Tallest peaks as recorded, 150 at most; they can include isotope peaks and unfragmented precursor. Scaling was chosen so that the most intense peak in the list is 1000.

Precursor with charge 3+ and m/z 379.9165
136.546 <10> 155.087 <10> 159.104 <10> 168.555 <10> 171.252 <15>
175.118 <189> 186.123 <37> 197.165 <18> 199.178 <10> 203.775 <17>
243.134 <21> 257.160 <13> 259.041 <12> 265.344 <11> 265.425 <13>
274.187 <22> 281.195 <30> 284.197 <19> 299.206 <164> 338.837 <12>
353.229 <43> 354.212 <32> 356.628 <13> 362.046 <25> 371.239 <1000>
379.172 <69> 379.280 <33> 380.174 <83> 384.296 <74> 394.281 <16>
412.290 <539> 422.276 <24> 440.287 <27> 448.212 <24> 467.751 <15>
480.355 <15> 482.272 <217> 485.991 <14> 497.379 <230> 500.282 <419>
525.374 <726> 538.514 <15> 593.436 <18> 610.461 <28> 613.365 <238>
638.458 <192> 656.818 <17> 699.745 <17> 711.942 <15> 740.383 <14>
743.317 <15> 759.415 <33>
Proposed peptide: KGILIIEPVR
Estimated confidence: high, 99%
Molecular formula: C53H96N14O13
Monoisotopic mass: 1136.7281 Da
Share of listed intensity explained: 87%
Cleavages seen: 8 of 9
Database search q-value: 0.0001
Order not shown by the fragments: K1-G2
Annotated peaks:
371.24	y3
525.37	b5
412.29	b4
500.28	y4
613.37	y5
497.38	a5
482.27	y4-H2O
638.46	b6
175.12	y1
299.21	b3
384.30	a4
353.23	y3-H2O
186.12	b2
354.21	y3-NH3
281.20	b3-H2O
610.46	a6
274.19	y2
243.13	internal IE
284.20	internal GIL
394.28	b4-H2O
257.16	y2-NH3

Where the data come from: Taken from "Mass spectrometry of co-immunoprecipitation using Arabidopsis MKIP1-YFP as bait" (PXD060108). Organism: Arabidopsis thaliana. Soluble leaf proteins immunoprecipitated with anti-YFP µMACS beads; TCA precipitation, microwave trypsin digestion, optional Phoenix cleanup; nanoAcquity C18 90-min gradient, Q Exactive DDA top12 HCD; MaxQuant. Experimental condition: strain: Col-0; extract: anti-YFP co-immunoprecipitate. Digestion: trypsin. The measurements were made on Q Exactive. Multiply charged fragments may be listed at their singly charged m/z, since the data were charge-deconvoluted.